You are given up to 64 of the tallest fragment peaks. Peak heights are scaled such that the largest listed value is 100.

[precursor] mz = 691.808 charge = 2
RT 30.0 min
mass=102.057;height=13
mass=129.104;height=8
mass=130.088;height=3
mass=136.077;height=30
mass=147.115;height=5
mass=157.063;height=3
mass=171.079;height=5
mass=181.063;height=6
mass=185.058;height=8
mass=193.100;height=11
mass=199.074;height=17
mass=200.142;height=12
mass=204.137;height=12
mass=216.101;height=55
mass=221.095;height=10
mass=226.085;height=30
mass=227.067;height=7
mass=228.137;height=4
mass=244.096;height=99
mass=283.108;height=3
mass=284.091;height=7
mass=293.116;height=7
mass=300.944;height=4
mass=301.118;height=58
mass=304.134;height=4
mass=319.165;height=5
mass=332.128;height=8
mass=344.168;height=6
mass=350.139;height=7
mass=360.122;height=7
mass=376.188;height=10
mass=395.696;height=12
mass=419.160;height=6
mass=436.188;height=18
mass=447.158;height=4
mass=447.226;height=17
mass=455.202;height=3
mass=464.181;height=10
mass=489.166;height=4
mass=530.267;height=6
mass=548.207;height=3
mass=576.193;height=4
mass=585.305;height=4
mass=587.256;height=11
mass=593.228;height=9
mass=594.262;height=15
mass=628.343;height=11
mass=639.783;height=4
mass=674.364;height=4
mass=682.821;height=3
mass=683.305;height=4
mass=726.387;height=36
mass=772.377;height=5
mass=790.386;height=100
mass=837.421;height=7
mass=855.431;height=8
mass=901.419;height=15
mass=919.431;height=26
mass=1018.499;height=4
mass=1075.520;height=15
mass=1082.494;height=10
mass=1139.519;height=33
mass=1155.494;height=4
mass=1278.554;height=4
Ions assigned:
Imm-E: 102.057
y1-H2O: 129.104
y1-NH3: 130.088
Imm-Y: 136.077
y1: 147.115
internal GY-CO: 193.100
y2: 204.137
a2: 216.101
internal GY: 221.095
b2-H2O: 226.085
b2-NH3: 227.067
b2: 244.096
b3-H2O: 283.108
b3-NH3: 284.091
internal YE: 293.116
b3: 301.118
y3: 319.165
internal EGY-H2O: 332.128
internal PVM[Oxidation]: 344.168
internal EGY: 350.139
y4: 376.188
y8^2: 395.696
a4: 436.188
b4-NH3: 447.158
y5: 447.226
b4: 464.181
y6-CH4SO: 530.267
internal PVM[Oxidation]AGD: 587.256
b5: 593.228
y6: 594.262
y8-CH4SO: 726.387
y8-H2O: 772.377
y8: 790.386
y9-CH4SO: 855.431
y9-H2O: 901.419
y9: 919.431
y10-CH4SO: 1018.499
y11-CH4SO: 1075.520
y10: 1082.494
y11: 1139.519
Proposed peptide: NEGYEPVM[Oxidation]AGDGK
Certainty: 99%
Mods: oxidation on M8; Matched intensity: 85%; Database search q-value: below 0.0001; Organism: Leuconostoc gelidum; Order not shown by the fragments: N1-E2, P6-V7

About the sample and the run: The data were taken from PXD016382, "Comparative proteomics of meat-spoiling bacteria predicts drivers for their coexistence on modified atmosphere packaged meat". Conditions of this sample: material: bacterial cells; medium: meat simulation medium; time: exponential growth phase. Protease used: trypsin. For these measurements the instrument was Q Exactive HF-X and fragmentation was done by HCD.